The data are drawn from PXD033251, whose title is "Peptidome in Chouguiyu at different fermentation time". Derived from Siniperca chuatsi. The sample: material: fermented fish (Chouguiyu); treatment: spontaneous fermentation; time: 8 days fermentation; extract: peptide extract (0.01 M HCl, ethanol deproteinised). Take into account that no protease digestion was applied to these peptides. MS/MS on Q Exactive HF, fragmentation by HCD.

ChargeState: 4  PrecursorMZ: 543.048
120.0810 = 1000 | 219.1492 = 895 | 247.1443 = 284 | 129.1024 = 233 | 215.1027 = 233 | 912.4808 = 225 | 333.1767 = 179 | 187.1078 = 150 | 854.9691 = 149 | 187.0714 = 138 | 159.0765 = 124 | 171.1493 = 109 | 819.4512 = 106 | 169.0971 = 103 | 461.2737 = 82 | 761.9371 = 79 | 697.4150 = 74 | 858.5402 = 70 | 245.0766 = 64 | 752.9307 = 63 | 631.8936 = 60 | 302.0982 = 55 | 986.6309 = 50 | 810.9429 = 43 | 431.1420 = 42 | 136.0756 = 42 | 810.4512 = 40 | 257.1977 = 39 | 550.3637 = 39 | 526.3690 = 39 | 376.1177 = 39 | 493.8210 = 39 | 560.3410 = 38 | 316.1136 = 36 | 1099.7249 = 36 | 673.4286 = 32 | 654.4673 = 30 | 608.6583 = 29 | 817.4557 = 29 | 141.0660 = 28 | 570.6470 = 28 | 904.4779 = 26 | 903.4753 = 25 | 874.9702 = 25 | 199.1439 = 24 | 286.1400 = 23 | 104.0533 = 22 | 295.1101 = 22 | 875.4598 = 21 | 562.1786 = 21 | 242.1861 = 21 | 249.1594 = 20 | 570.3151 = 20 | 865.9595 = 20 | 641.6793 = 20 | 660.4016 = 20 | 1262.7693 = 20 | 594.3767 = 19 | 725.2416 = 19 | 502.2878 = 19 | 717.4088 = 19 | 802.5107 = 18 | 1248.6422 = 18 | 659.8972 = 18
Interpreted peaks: 120.0810 immonium F, 219.1492 a2, 247.1443 b2, 215.1027 int. VD, 912.4808 y16^2, 333.1767 y3, 187.1078 int. VD-CO, 187.0714 y2-H2O, 171.1493 int. VV-CO, 819.4512 y14^2, 461.2737 y4, 761.9371 y13^2, 697.4150 y12^2, 858.5402 y8, 245.0766 int. DE, 752.9307 y13-H2O^2, 631.8936 y11^2, 302.0982 int. DAD, 986.6309 y9, 810.9429 y14-NH3^2, 431.1420 int. DADE, 136.0756 immonium Y, 810.4512 y14-H2O^2, 257.1977 int. KK, 550.3637 y10^2, 376.1177 int. DEM, 493.8210 y9^2, 560.3410 y5, 316.1136 int. ADE, 1099.7249 y10, 673.4286 y6, 608.6583 y16^3, 903.4753 y16-H2O^2, 199.1439 int. VV, 286.1400 int. VDA, 104.0533 immonium M, 295.1101 int. MY, 242.1861 int. LK, 641.6793 y17^3
ID: FVVDADEMYLKGKLVKKEG, 0.99
Mods: none | Chemical formula: C99H161N23O29S | Backbone bonds with an ion: 13 of 18 | Neutral mass: 2168.163 Da | Residues whose order the peaks leave open: F1-V2, D4-A5, G12-K13, K17-G19